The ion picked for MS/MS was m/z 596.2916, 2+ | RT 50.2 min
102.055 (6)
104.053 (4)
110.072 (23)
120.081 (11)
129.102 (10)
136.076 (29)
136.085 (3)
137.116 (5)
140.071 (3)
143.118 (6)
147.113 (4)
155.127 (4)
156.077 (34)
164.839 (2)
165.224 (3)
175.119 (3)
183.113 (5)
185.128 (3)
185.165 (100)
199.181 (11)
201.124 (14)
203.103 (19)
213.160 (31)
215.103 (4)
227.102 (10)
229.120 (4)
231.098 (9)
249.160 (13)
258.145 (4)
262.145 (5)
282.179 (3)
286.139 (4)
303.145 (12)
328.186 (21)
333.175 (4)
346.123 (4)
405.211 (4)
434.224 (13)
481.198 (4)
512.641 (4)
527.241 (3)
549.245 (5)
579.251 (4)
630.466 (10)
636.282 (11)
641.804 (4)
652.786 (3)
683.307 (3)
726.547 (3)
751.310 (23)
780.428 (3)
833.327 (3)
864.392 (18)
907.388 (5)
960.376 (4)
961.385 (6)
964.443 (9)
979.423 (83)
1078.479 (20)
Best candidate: IVDLDSDTADK
Confidence in the match: 0.99
Mods: none
Elemental formula: C49H82N12O22
Monoisotopic mass: 1190.5667 Da
Precursor mass error: +1.7 ppm
Share of listed intensity explained: 54%
From protein: E3 ubiquitin-protein ligase TRIM47 (TRIM47, Q96LD4)
Order not fixed by the main ion series: A9-D10
Peak identities: 129.102 is y(1)-18, 147.113 is y(1), 185.165 is a(2), 201.124 is int. DL-28, 213.160 is b(2), 215.103 is int. VD, 229.120 is int. DL, 328.186 is b(3), 333.175 is y(3), 434.224 is y(4), 549.245 is y(5), 636.282 is y(6), 751.310 is y(7), 864.392 is y(8), 979.423 is y(9), 1078.479 is y(10)

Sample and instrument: Taxonomy: Homo sapiens. Acquired with HCD fragmentation.